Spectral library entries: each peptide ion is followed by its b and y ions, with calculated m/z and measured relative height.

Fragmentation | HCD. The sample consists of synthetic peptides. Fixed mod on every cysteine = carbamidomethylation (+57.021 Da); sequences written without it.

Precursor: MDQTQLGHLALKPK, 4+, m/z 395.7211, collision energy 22
147.113 2 y1
244.166 16 y2
247.075 9 b2
326.215 7 y9+++
372.261 4 y3
375.133 8 b3
402.584 3 y11+++
403.766 14 y7++
432.277 58 y8++
445.270 2 y12+++
476.181 11 b4
483.612 4 y13+++
485.345 4 y4
488.819 100 y9++
552.848 12 y10++
556.382 12 y5
603.372 20 y11++
604.240 7 b5
669.466 10 y6
806.525 2 y7
863.546 3 y8

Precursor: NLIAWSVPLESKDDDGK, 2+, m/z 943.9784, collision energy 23
204.134 15 y2
228.134 24 b2
319.161 5 y3
341.218 52 b3
412.255 33 b4
434.188 6 y4
549.215 4 y5
598.335 16 b5
685.367 11 b6
764.342 10 y7
773.873 28 y14++
784.435 8 b7
830.415 25 y15++
886.957 1 y16++
893.385 2 y8
1103.521 100 y10
1123.615 1 b10
1202.590 17 y11
1289.622 36 y12
1475.701 14 y13
1546.738 18 y14
1683.822 4 b15

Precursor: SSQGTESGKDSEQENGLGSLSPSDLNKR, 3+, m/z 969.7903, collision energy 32
175.071 8 b2
175.119 22 y1
303.130 6 b3
303.214 5 y2
360.151 11 b4
415.230 26 y7++
417.257 6 y3
458.746 16 y8++
461.199 5 b5
515.288 4 y9++
530.341 36 y4
558.804 4 y10++
587.315 13 y11++
590.242 4 b6
645.368 5 y5
661.279 3 b13++
672.367 8 y13++
677.274 2 b7
725.800 3 b14++
729.389 6 y14++
732.400 7 y6
782.822 3 b15++
811.332 21 b16++
829.453 100 y7
862.390 6 b9
916.485 92 y8
965.977 4 y18++
977.417 7 b10
1023.490 3 y19++
1029.569 32 y9
1064.449 5 b11
1087.538 3 y20++
1116.049 8 y21++
1116.601 31 y10
1159.565 10 y22++
1173.622 86 y11
1193.492 8 b12
1224.086 4 y23++
1303.120 13 y25++
1321.550 6 b13
1343.728 11 y13
1450.593 4 b14
1457.771 6 y14
1586.813 3 y15

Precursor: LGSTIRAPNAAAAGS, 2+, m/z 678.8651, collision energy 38
106.050 29 y1
163.071 60 y2
171.113 34 b2
234.108 18 y3
258.145 11 b3
305.146 8 y4
350.211 3 b7++
359.193 6 b4
398.737 4 b8++
455.759 45 b9++
472.277 3 b5
491.277 100 b10++
526.796 39 b11++
562.315 7 b12++
628.378 32 b6
658.315 1 y8
699.415 26 b7
796.468 3 b8
885.454 10 y10
910.510 27 b9
981.548 40 b10
998.538 5 y11
1052.585 43 b11
1099.585 3 y12
1123.622 29 b12
1186.617 2 y13
1194.659 4 b13
1243.639 4 y14

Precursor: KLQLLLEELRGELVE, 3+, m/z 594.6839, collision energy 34
148.060 100 y1
242.186 4 b2
247.129 14 y2
360.213 1 y3
370.245 5 b3
483.329 6 b4
596.413 9 b5
618.887 4 b10++
647.398 2 b11++
702.378 1 y6
709.497 5 b6
711.919 74 b12++
768.461 72 b13++
815.462 1 y7
817.996 15 b14++
838.540 2 b7
944.505 1 y8
967.582 2 b8
1073.547 1 y9
1080.666 1 b9
1422.832 1 b12

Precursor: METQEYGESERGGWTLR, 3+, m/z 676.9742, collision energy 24
175.119 1 y1
261.090 32 b2
362.138 6 b3
423.241 1 y7++
487.762 1 y8++
490.197 3 b4
531.278 5 y9++
595.799 2 y10++
619.239 5 b5
624.310 23 y11++
705.842 35 y12++
770.363 38 y13++
782.303 1 b6
834.392 27 y14++
884.916 100 y15++
949.437 22 y16++

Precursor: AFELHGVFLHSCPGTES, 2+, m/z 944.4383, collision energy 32
219.113 53 b2
235.092 2 y2
336.140 4 y3
348.155 50 b3
393.162 2 y4
451.232 1 b8++
461.239 6 b4
490.214 100 y5
576.303 7 b10++
598.298 24 b5
617.282 3 y11++
619.819 9 b11++
650.245 16 y6
655.320 31 b6
699.835 9 b12++
714.322 5 y13++
748.361 2 b13++
754.388 32 b7
770.864 2 y14++
776.872 5 b14++
827.396 1 b15++
874.336 16 y8
891.917 3 b16++
901.457 29 b8
987.420 4 y9
1014.541 29 b9
1134.488 7 y10
1151.600 16 b10
1233.557 4 y11
1238.632 8 b11
1290.578 23 y12
1398.662 11 b12
1427.637 13 y13

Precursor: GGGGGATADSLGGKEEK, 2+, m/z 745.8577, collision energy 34
115.050 4 b2
147.113 20 y1
172.072 7 b3
229.093 11 b4
276.155 19 y2
286.115 19 b5
357.152 31 b6
405.198 16 y3
458.199 14 b7
517.262 5 y10++
529.237 7 b8
533.293 9 y4
567.786 21 y11++
590.314 16 y5
603.304 12 y12++
631.815 10 y13++
644.263 6 b9
647.336 60 y6
660.326 12 y14++
688.836 21 y15++
717.347 10 y16++
760.420 18 y7
847.452 68 y8
962.479 69 y9
1033.516 74 y10
1134.564 100 y11
1205.601 19 y12
1215.560 7 b15
1262.622 11 y13
1344.603 9 b16

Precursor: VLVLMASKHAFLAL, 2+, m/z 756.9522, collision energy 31
132.102 3 y1
203.139 10 y2
213.160 100 b2
312.228 61 b3
316.223 2 y3
425.312 13 b4
490.292 5 b9++
525.810 15 b10++
556.353 6 b5
599.344 15 b11++
601.342 13 y11++
627.390 4 b6
650.876 12 y12++
655.886 11 b12++
671.388 8 y6
691.405 7 b13++
707.418 2 y13++
799.482 3 y7
1050.613 7 b10
1088.592 25 y10
1201.676 19 y11
1300.745 7 y12

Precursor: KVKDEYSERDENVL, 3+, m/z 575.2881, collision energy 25
132.102 28 y1
228.171 1 b2
231.170 5 y2
345.213 1 y3
356.266 1 b3
382.203 1 b6++
425.719 1 b7++
471.293 1 b4
490.240 1 b8++
568.291 1 b9++
600.335 1 b5
625.804 1 b10++
690.326 5 b11++
745.384 1 y6
747.347 100 b12++
748.847 1 y12++
763.398 1 b6
796.881 80 b13++
798.381 1 y13++
874.427 1 y7
961.458 1 y8
979.473 1 b8

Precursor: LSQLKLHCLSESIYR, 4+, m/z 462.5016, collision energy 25
169.595 2 y2++
175.119 7 y1
201.123 10 b2
226.137 5 y3++
269.653 6 y4++
327.516 1 b8+++
329.182 5 b3
338.182 100 y2
365.211 1 b9+++
394.222 2 b10+++
410.756 2 b7++
434.232 3 y7++
437.236 3 b11+++
442.266 3 b4
451.266 31 y3
466.247 3 b12+++
490.771 11 b8++
514.247 1 y8++
538.298 43 y4
547.313 8 b9++
549.628 1 y13+++
570.361 1 b5
578.638 15 y14+++
590.829 13 b10++
655.350 20 b11++
667.341 9 y5
683.445 1 b6
698.866 26 b12++
754.373 5 y6
759.909 2 y12++
820.504 2 b7
867.454 1 y14++
867.457 1 y7
980.535 2 b8
1093.619 1 b9